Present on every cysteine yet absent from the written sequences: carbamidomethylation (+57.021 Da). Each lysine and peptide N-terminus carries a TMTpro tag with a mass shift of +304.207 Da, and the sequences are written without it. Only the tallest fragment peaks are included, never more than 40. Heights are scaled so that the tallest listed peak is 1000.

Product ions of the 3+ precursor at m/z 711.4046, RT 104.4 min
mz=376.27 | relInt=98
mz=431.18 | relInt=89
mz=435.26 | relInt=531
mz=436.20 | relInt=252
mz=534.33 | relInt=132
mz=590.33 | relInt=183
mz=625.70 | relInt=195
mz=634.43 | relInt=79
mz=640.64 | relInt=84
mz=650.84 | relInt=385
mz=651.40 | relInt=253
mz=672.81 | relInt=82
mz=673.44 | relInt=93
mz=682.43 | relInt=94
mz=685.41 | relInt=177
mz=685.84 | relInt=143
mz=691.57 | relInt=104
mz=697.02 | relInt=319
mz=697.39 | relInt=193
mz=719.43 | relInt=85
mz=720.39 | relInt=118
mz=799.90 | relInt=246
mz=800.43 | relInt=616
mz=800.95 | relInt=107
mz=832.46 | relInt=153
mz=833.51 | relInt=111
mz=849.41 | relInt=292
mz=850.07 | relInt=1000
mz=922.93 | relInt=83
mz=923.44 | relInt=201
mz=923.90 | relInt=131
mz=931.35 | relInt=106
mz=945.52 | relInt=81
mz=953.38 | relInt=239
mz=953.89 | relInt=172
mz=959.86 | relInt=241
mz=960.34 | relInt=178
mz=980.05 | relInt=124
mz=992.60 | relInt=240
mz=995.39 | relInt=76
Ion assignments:
435.26: y3
534.33: y4
719.43: y6
832.46: y7
945.52: y8
376.27: b1
650.84: b10++
800.43: b13++
849.41: b14++
922.93: b15++
Possible identities:
1. APGELATDQLLNAVFLR [90%]
PTMs: only the fixed ones; Elemental formula: C90[13C]7H159N23[15N]2O28; Precursor mass error: -2.0 ppm; Share of listed intensity explained: 30%; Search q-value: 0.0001; Protein: MoxR-like ATPase (KY5_6770c, A0A291QJP4); Organism: Streptomyces formicae

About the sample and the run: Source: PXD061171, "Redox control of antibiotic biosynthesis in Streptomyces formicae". Origin (species): Streptomyces formicae. The sample: material: whole-cell biomass; medium: SFM agar; time: 5 days growth. Digest: trypsin. Acquired on Orbitrap Eclipse with CID. Low-resolution MS/MS; allow 0.5 m/z on fragment masses.